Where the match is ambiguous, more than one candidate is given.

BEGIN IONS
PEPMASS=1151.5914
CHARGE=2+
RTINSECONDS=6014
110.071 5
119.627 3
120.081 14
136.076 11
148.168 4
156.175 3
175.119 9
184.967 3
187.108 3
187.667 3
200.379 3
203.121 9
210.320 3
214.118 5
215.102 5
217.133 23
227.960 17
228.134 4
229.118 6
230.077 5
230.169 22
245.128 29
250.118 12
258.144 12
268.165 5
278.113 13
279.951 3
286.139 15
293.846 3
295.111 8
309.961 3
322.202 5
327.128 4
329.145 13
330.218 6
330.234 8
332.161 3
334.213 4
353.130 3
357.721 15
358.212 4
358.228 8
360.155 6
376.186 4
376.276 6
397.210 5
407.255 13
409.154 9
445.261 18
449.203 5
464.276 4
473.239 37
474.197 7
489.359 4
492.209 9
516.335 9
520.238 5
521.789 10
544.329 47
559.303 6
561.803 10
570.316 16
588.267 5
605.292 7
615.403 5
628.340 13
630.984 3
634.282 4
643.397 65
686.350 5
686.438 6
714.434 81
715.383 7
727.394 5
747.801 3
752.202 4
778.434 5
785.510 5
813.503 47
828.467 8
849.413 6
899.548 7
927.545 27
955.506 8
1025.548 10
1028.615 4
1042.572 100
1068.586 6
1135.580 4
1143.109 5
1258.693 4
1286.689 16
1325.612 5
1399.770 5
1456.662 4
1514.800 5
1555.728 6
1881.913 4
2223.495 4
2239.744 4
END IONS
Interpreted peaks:
358.228,b2
445.261,b3
544.329,b4
643.397,b5
714.434,b6
813.503,b7
927.545,b8
1042.572,b9
1286.689,b11
1399.770,b12
1514.800,b13
1025.548,b9-NH3
330.234,a2
516.335,a4
615.403,a5
686.438,a6
785.510,a7
899.548,a8
1258.693,a11
187.108,internal SV
214.118,internal VN
215.102,internal DV
217.133,internal PF-CO
229.118,internal ID
230.077,internal ND
245.128,internal PF
250.118,internal NY-CO
258.144,internal ASV
278.113,internal NY
295.111,internal YM
327.128,internal NDP
329.145,internal VND
358.212,internal PFI
360.155,internal DPF
376.186,internal FID
409.154,internal NYM
473.239,internal DPFI
474.197,internal NDPF
492.209,internal DVNY
686.350,internal PFIDVN
120.081,Imm-F
136.076,Imm-Y
230.169,tag ion
Likeliest peptide: (tmt)-GASVVAVNDPFIDVNYMVY (90%)
Theoretical neutral mass: 2301.1554 Da
Precursor mass error: +5.6 ppm
Organism: Drosophila melanogaster
Precursor neutral mass: 2301.168 Da

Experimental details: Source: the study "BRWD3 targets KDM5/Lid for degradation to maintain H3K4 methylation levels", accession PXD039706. Biological source: Drosophila melanogaster. Sample details: material: embryos; time: 18-24 h after egg laying; extract: anti-HA immunoprecipitation; mixed conditions: BRWD3-HA IP and Oregon-R control IP, 3 replicates each. The digestion used trypsin. MS2 spectra: HCD, acquired on Orbitrap Fusion.